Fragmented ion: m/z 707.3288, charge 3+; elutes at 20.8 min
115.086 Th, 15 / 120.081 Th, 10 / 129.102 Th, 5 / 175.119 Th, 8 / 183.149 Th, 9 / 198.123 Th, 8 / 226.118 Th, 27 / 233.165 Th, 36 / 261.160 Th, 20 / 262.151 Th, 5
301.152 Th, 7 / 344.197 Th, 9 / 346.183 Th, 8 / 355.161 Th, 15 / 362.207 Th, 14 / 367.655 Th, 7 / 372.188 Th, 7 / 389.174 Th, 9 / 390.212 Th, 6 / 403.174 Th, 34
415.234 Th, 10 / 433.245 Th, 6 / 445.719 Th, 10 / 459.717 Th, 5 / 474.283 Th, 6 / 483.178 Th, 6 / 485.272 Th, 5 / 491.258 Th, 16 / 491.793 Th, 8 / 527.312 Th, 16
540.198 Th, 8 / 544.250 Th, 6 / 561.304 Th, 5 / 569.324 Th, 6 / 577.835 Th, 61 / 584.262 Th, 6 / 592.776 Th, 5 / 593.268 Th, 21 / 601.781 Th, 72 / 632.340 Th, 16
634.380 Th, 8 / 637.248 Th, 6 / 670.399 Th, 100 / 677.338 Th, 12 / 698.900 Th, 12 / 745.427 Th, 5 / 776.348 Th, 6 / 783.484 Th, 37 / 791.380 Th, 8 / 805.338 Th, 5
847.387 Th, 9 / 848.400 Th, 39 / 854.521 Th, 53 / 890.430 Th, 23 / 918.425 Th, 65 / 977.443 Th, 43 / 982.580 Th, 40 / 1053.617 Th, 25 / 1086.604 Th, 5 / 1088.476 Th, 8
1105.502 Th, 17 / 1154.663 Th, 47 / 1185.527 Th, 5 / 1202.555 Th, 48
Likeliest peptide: GC(+71.04)NHGPAPIPQEGNWTQSR [70%]
Measured neutral mass: 2118.965 Da
Annotated peaks: 175.119: y1, 262.151: y2, 390.212: y3, 491.258: y4, 677.338: y5, 791.380: y6, 848.400: y7, 977.443: y8, 1105.502: y9, 1202.555: y10, 601.781: y10^2, 483.178: b4, 540.198: b5, 637.248: b6, 805.338: b8, 403.174: b8^2, 918.425: b9, 459.717: b9^2, 1088.476: y9-NH3, 544.250: y9-H2O^2, 1185.527: y10-NH3, 592.776: y10-H2O^2, 593.268: y10-NH3^2, 890.430: a9, 226.118: internal-GPA, 355.161: internal-PQE

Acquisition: The sample analysed here came from Akkermansia muciniphila ATCC BAA-835. The sample: strain: MucT (ATCC BAA-835); material: cells; medium: basal medium; treatment: vehicle control; time: 21 h. Proteolytic enzyme: trypsin. Mass spectrometer Orbitrap Exploris 480, fragmentation HCD.